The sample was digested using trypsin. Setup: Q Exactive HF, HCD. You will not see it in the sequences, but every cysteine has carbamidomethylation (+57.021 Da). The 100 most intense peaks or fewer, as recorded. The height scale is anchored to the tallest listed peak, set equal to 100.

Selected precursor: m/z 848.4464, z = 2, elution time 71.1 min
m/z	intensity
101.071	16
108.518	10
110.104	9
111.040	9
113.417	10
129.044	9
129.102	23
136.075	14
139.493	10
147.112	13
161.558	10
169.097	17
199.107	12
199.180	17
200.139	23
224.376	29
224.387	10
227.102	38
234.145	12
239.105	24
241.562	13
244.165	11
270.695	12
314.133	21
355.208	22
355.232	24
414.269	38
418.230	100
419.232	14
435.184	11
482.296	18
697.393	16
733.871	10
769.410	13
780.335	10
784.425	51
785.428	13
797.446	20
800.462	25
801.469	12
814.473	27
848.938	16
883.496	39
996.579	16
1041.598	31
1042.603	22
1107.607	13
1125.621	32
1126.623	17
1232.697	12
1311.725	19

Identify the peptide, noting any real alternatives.
GTPESVELVSGATIHAK [99%]

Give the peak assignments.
[(784.425, "y8"), (883.496, "y9"), (1125.621, "y11"), (200.139, "y2-H2O"), (129.102, "y1-H2O"), (355.208, "y3"), (314.133, "internal PES"), (1311.725, "y13"), (1126.623, "y11 M+1"), (996.579, "y10"), (697.393, "y7"), (1107.607, "y11-H2O"), (147.112, "y1"), (785.428, "y8 M+1"), (769.410, "y15++")]

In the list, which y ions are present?
y1, y3, y7, y8, y9, y10, y11, y13 and y15.

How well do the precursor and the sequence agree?
Calculated m/z 848.4492 implies an error of -3.3 ppm.